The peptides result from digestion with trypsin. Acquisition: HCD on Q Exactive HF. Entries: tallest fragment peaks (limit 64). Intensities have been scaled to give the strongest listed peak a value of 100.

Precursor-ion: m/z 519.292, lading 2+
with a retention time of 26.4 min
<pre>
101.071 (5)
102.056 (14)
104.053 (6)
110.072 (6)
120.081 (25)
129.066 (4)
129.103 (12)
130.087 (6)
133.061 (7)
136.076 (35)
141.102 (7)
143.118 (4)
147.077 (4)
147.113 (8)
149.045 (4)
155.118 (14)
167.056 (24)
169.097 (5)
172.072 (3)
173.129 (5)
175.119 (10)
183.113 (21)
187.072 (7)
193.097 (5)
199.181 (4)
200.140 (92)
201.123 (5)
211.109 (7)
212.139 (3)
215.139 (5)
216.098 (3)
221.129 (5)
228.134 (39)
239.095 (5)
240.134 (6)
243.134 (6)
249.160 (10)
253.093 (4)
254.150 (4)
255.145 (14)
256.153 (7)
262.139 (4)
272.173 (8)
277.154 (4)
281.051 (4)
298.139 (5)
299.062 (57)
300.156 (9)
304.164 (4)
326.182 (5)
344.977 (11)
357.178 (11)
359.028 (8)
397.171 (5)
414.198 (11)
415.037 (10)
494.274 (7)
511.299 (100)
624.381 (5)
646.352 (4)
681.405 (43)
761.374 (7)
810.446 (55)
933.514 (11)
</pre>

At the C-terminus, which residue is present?
R, arginine.

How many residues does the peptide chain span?
Residues: 10.

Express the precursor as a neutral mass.
1036.569 Da, calculated as (m/z − 1.00728) × 2.

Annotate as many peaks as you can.
175.119 y1 | 272.173 y2 | 511.299 y5 | 256.153 y5(2+) | 624.381 y6 | 681.405 y7 | 810.446 y8 | 228.134 b2 | 357.178 b3 | 414.198 b4 | 255.145 y2-NH3 | 326.182 y3-NH3 | 494.274 y5-NH3 | 211.109 b2-NH3 | 397.171 b4-NH3 | 200.140 a2 | 141.102 int. PA-CO | 169.097 int. PA | 187.072 int. EG | 215.139 int. LE-CO | 240.134 int. PAA | 243.134 int. LE | 300.156 int. LEG | 102.056 E immonium

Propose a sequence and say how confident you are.
NLEGIPAAPR
Confidence: 0.99

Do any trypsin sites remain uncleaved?
Count: 0.